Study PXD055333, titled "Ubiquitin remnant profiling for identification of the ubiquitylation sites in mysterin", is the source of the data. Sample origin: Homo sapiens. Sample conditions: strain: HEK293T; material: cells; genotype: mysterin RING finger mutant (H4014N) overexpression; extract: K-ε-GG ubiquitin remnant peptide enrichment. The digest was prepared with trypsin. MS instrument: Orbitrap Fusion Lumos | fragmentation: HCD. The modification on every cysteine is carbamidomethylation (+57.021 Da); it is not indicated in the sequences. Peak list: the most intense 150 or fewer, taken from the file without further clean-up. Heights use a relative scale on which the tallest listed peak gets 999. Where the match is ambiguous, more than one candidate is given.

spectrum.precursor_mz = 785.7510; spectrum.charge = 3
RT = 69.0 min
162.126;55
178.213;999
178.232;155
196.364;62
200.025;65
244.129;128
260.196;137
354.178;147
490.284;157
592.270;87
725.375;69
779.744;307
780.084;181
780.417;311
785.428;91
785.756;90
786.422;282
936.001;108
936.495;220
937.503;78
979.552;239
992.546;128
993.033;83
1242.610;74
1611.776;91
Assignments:
260.196 → y2
979.552 → y9
490.284 → y9^2
936.001 → y16^2
992.546 → y17^2
354.178 → b2-H2O
779.744 → p-H2O^3
785.756 → p^3
780.084 → p-H2O^3 isotope
780.417 → p-H2O^3 2nd isotope
936.495 → y16^2 isotope
Interpretation: EK[+114.0429]LCFLDKVEPHATIAEIK
Est. probability: 60%
Next best: none
Observed mass: 2354.231 Da